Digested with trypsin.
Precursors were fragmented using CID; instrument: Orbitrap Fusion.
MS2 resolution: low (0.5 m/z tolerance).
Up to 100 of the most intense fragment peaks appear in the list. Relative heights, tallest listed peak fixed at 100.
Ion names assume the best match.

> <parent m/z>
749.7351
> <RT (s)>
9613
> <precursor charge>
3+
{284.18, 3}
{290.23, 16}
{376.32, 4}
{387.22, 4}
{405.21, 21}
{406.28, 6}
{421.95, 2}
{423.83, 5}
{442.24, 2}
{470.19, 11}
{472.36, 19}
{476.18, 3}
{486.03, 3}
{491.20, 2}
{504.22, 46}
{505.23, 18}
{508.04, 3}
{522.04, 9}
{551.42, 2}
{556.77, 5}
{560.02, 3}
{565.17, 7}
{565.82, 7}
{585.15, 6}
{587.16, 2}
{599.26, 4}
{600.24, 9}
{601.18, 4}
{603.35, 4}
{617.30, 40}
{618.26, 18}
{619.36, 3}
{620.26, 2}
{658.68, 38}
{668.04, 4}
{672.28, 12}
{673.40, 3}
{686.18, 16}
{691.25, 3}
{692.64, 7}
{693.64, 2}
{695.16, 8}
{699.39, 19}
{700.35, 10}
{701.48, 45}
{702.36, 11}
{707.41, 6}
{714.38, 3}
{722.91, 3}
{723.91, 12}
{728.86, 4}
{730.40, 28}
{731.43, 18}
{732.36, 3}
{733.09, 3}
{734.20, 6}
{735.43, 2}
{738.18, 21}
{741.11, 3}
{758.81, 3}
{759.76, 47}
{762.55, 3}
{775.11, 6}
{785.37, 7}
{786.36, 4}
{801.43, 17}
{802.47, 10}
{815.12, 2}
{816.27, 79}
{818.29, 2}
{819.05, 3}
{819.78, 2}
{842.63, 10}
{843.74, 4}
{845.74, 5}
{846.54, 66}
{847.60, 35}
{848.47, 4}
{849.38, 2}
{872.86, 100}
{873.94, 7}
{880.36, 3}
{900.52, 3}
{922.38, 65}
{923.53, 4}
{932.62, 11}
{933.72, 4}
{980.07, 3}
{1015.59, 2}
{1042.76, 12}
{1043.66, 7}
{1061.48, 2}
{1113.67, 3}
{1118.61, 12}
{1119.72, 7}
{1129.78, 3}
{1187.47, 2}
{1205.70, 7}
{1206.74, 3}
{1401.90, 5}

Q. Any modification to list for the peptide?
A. Yes. What should be reported: a TMT 6/10/11-plex tag on the N-terminus.

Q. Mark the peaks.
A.
290.23  y2 +DR
405.21  y3 +D
504.22  y4 +V
617.30  y5 +I
730.40  y6 +L
801.43  y7 +A
932.62  y8 +M
1061.48  y9 +E
1118.61  y10 +G
1205.70  y11 +S
603.35  y11^2
701.48  y13^2 +PV
699.39  b5
846.54  b6 +F
472.36  b7^2 +P
1042.76  b8 +V
1129.78  b9 +S
658.68  b11^2 +GE
723.91  b12^2 +M
759.76  b13^2 +A
816.27  b14^2 +L
872.86  b15^2 +I
922.38  b16^2 +V
387.22  y3-H2O
600.24  b4 or y5-NH3
406.28  y3 M+1
505.23  y4 M+1
618.26  y5 M+1
700.35  b5 M+1
802.47  y7 M+1
847.60  b6 M+1
933.72  y8 M+1
1043.66  b8 M+1
1119.72  y10 M+1
1206.74  y11 M+1

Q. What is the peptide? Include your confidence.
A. [+229.1629]-AIADVFPVSGEMALIVDDR [almost certain, 99%]

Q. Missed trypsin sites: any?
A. Zero.